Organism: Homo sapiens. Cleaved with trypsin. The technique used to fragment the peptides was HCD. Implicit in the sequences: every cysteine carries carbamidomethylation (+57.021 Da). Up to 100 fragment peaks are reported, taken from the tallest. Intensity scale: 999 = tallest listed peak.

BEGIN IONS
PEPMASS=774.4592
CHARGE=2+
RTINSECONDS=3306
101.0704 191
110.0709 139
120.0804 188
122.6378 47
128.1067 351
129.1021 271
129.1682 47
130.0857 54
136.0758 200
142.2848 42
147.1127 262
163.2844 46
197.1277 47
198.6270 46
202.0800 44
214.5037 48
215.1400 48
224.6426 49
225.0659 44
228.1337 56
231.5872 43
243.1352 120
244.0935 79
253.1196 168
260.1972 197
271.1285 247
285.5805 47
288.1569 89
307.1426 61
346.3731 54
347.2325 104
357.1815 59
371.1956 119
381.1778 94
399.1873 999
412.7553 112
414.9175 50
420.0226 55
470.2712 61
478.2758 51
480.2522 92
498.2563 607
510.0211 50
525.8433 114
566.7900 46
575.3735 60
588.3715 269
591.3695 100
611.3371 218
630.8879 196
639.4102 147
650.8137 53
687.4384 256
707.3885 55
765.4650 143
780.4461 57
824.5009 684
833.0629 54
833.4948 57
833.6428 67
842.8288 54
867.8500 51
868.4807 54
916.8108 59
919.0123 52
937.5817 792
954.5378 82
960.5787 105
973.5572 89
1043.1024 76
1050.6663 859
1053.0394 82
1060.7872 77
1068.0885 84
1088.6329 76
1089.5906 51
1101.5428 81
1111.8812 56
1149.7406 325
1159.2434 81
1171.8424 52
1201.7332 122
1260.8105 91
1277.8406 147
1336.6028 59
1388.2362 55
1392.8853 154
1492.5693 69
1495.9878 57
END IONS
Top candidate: (+42.01)-LDQVIIHVGALSLK, 0.99
Share of listed intensity explained: 68%; Bonds covered: 10 of 13; Source protein: N-acetylneuraminate lyase (NPL, Q9BXD5); Residues: 78-91; Taxon: Homo sapiens
Annotated peaks: 101.0704: immonium Q, 110.0709: immonium H, 128.1067: a1, 129.1021: y1-H2O, 130.0857: y1-NH3, 147.1127: y1, 228.1337: QV internal, 243.1352: a2, 244.0935: DQ internal, 253.1196: b2-H2O, 260.1972: y2, 271.1285: b2, 347.2325: y3, 371.1956: a3, 381.1778: b3-H2O, 399.1873: b3, 412.7553: y8++, 480.2522: b4-H2O, 498.2563: b4, 525.8433: y10++, 575.3735: y11++, 588.3715: y6, 611.3371: b5, 630.8879: y12-NH3++, 639.4102: y12++, 687.4384: y7, 707.3885: b6-NH3, 765.4650: parent-H2O++, 824.5009: y8, 937.5817: y9, 1050.6663: y10, 1149.7406: y11